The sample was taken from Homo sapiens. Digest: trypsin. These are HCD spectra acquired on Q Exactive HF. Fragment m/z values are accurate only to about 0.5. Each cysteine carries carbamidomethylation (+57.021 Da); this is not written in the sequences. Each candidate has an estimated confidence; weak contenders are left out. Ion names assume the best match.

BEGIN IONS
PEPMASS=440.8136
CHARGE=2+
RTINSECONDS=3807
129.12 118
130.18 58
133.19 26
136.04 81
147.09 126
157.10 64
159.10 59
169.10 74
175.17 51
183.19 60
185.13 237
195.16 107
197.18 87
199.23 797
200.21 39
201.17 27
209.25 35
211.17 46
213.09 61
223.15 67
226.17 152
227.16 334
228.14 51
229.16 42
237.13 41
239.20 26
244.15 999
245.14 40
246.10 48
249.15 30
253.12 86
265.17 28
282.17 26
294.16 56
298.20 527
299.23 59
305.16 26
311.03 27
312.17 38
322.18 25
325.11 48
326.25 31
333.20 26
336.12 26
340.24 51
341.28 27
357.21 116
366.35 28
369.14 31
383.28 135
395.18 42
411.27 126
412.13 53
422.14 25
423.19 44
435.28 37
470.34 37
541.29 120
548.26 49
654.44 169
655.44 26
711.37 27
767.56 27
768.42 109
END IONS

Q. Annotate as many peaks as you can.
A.
y(2) 244.15
a(2) 199.23
b(2) 227.16
y(6) 654.44
y(2)-H2O 226.17
a(4) 383.28
b(4) 411.27
y(1) 147.09
y(5) 541.29
y(1)-H2O 129.12
y(3) 357.21
a(3) 312.17
y(4) 470.34
y(7) 767.56
y(6) M+1 655.44
b(3)-H2O 322.18

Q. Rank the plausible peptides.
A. LLLAIIPK 99%

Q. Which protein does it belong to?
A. Exportin-5 (XPO5, Q9HAV4), residues 389 to 396.

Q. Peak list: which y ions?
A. y1, y2, y3, y4, y5, y6 and y7.

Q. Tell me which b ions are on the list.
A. b2 and b4.

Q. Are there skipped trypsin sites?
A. None present.